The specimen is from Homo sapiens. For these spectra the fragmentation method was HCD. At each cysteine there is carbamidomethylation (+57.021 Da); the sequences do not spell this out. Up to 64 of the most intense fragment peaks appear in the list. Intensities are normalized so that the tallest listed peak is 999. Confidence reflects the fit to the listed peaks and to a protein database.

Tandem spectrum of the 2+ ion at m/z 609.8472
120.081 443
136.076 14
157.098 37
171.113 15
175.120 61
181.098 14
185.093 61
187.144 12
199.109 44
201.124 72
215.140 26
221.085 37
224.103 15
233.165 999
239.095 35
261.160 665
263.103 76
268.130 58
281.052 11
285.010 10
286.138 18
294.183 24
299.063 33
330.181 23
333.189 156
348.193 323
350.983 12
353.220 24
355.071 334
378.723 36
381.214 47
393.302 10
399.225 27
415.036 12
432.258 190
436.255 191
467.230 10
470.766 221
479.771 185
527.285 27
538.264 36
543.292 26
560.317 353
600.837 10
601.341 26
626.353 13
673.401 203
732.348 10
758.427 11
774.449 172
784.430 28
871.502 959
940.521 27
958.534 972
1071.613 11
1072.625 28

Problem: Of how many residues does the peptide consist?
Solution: The peptide is 11 residues long.

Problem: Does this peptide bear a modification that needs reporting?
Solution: None to report.

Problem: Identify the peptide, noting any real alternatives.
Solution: FLSPTLQVASR
Estimated confidence: firm

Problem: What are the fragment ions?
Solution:
  175.12 y(1) +R
  333.19 y(3) +AS
  432.26 y(4) +V
  560.32 y(5) +Q
  673.40 y(6) +L
  774.45 y(7) +T
  871.50 y(8) +P
  436.26 y(8)^2+
  958.53 y(9) +S
  479.77 y(9)^2+
  1071.61 y(10) +L
  261.16 b(2) +FL
  348.19 b(3) +S
  543.29 y(5)-NH3
  378.72 y(7)-H2O^2+
  470.77 y(9)-H2O^2+
  330.18 b(3)-H2O
  940.52 b(9)-NH3
  233.17 a(2)
  600.84 precursor-H2O^2+
  157.10 internal SP-CO
  171.11 internal VA
  181.10 internal PT-H2O
  185.09 internal SP
  187.14 internal TL-CO
  199.11 internal PT
  201.12 internal LS
  215.14 internal TL
  268.13 internal SPT-H2O
  286.14 internal SPT
  399.23 internal LSPT
  120.08 immonium F

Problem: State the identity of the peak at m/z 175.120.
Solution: The peak at m/z 175.120 is assigned to y(1), which represents the last residue (R), charge 1+.

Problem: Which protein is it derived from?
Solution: Bcl-2-like protein 15 (BCL2L15, Q5TBC7), residues 22 to 32.